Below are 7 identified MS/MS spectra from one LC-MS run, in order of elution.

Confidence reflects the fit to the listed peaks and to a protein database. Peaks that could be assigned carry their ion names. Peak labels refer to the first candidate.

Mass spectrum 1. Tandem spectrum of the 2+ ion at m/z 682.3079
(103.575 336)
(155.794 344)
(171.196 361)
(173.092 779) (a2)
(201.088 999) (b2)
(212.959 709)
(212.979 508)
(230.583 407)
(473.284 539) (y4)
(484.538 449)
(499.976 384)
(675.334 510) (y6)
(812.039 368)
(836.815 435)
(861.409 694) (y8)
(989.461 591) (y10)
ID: AESSGADASDLQGR [90%]
Matched intensity: 49%
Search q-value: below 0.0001
Species: Bos taurus

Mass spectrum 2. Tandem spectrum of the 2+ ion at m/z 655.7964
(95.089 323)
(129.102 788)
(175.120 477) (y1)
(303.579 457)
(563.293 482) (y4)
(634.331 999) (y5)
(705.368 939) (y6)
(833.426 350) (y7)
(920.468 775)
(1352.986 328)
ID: GEGM(+15.99)SQAATIC(+71.04)R [99%]
Matched intensity: 55%
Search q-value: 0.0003

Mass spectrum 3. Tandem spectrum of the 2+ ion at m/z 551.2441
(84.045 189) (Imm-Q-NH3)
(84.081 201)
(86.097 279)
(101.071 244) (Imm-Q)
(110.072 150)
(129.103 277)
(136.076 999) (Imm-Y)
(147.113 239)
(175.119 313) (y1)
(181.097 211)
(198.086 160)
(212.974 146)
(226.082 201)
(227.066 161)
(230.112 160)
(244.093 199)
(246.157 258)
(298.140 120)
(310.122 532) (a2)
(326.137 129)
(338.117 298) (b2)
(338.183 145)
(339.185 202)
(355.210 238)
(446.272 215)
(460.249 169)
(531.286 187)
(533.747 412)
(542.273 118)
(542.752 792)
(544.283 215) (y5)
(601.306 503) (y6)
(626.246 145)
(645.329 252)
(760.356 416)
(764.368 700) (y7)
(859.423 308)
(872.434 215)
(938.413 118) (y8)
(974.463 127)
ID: YC(+71.04)YGPQGSR [99%]
Matched intensity: 38%
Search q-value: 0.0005
Species: Bos taurus

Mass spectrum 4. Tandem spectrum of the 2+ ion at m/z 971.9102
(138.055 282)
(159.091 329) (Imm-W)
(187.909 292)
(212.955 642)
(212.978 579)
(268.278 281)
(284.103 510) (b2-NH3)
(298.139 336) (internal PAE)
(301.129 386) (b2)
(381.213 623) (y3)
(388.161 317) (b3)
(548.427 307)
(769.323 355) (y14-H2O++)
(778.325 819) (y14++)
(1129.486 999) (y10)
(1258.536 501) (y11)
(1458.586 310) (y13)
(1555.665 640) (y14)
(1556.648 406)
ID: WNSPAEEGSSDC(+71.04)EVFSK [90%]
Matched intensity: 69%
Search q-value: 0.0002
Species: Bos taurus

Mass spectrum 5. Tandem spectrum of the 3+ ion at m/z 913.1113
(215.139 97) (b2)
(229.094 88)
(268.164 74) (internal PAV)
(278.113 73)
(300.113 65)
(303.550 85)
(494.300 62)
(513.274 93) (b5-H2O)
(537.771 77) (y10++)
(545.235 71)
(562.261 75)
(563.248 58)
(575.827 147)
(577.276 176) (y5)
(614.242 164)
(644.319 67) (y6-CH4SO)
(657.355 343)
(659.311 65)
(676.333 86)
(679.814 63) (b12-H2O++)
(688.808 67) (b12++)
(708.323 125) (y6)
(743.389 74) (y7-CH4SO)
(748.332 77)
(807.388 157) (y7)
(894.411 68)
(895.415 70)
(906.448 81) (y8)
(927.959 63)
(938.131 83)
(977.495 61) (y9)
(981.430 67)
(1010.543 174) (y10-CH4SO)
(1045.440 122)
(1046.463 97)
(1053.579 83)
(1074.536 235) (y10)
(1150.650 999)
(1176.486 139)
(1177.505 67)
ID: TITSQWKEEDASLSSPAVVMPTM(+15.99)GR [90%]
Matched intensity: 33%
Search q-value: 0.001
Species: Bos taurus

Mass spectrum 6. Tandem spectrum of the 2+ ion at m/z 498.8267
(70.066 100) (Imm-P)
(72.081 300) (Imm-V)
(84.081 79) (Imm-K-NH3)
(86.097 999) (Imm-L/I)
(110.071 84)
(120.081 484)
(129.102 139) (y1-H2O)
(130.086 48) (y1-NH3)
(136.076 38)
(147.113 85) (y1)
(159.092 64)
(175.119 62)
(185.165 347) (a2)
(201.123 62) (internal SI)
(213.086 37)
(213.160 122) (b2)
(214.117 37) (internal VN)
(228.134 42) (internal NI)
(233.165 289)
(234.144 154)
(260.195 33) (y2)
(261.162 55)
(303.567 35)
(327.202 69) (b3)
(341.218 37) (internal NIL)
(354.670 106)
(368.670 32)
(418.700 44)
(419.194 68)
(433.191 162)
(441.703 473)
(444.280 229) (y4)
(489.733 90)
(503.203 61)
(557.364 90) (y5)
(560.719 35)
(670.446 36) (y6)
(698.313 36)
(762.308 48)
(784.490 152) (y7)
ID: LVNILPSIK [99%]
Matched intensity: 55%
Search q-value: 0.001
Species: Bos taurus

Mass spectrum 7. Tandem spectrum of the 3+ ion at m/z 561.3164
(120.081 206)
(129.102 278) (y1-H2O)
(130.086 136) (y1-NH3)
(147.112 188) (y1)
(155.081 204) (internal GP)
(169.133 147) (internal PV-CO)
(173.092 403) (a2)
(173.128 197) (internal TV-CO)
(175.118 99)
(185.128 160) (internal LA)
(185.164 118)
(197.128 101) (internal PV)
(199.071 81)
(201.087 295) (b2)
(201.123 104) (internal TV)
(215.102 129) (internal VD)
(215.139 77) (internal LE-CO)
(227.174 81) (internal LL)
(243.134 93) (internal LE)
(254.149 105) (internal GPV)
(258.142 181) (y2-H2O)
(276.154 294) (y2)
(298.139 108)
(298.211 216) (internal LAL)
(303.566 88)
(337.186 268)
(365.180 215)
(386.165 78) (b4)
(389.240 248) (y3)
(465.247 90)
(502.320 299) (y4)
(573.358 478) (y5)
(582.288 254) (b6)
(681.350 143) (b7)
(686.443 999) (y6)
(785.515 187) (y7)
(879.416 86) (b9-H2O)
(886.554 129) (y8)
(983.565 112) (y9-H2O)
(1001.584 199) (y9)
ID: AEQGPVVDTVLALLEK [99%]
Matched intensity: 84%
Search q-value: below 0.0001
Species: Bos taurus

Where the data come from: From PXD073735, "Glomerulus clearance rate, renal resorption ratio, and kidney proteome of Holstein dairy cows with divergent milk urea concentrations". Material from Bos taurus was analysed. For digestion, trypsin was used. The peptides were measured on Q Exactive HF.